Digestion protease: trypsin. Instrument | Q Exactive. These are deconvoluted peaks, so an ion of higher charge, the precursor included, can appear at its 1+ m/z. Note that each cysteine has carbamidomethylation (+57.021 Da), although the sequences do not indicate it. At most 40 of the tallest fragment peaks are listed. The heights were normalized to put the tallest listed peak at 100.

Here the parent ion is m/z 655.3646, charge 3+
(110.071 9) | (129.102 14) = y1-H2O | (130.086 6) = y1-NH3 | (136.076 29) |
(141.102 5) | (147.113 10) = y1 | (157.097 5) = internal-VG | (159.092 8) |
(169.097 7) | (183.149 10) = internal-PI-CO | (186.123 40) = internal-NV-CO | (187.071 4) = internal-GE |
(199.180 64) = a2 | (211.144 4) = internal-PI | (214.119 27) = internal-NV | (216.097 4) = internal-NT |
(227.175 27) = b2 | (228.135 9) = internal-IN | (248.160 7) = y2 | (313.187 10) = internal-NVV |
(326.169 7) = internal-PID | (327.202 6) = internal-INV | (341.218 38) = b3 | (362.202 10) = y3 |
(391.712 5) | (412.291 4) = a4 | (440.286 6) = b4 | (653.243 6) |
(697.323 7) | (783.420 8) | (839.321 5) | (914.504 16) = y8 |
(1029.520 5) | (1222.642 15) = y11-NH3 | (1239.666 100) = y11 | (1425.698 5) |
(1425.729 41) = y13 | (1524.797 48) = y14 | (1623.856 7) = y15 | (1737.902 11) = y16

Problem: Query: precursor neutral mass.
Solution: 1963.072 Da, found by subtracting 1.00728 from the m/z and multiplying the difference by 3.

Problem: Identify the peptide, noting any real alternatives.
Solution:
1. IINVVGEPIDERGPINTK | 99%

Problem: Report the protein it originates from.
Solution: ATP synthase subunit beta (DASC09_041120, A0AAV5QQN3, Saccharomycopsis crataegensis), residues 120 to 137.

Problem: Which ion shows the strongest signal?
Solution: The ion y11 gives the peak at m/z 1239.666; it corresponds to the last 11 residues (PIDERGPINTK), charge 1+.

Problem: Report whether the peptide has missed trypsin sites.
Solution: Number missed: 1, directly after R12.